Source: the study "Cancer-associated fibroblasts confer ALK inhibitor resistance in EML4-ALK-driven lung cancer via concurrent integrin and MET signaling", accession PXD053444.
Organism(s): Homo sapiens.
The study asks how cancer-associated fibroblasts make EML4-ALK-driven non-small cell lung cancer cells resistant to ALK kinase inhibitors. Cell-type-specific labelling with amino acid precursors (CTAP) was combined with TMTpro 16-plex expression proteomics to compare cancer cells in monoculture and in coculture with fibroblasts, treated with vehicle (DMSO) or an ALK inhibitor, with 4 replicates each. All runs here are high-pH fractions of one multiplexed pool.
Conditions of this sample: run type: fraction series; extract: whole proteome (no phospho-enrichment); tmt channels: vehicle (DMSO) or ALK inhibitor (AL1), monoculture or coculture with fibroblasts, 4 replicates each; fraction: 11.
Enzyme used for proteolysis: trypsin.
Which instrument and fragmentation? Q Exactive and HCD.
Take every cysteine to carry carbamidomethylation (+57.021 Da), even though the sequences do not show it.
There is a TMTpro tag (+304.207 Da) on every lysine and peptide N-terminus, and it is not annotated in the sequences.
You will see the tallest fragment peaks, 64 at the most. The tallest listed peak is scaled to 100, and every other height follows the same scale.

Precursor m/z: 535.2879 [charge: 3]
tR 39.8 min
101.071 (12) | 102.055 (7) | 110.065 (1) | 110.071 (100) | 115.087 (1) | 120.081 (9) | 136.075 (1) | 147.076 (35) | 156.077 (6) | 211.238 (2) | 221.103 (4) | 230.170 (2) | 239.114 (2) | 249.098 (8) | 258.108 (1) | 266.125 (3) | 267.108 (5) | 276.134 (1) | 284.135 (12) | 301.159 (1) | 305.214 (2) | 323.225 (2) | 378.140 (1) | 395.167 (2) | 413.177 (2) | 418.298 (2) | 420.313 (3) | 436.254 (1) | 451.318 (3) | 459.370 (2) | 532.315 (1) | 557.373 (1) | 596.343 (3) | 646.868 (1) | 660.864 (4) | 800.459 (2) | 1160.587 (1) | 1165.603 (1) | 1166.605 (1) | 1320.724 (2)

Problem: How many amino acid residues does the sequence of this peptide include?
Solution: 10 residues.

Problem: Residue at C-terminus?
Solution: It is glutamine (Q).

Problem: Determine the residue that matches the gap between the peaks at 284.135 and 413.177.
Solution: Between the peaks lies a gap of 129.042, matching glutamate (E), for which the residue mass is 129.043.

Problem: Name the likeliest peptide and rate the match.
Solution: LRENVFQEHQ, 99%

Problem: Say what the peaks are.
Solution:
101.07: imm. Q
102.06: imm. E
110.07: imm. H
120.08: imm. F
147.08: y1+
258.11: int QE
266.13: y2-H2O+
267.11: y2-NH3+
276.13: int FQ
284.14: y2+
305.21: whole tag
395.17: y3-H2O+
413.18: y3+
418.30: b1+
532.32: b6++
557.37: b2-NH3+
596.34: b7++
660.86: b8++
800.46: b4-NH3+
1320.72: b8+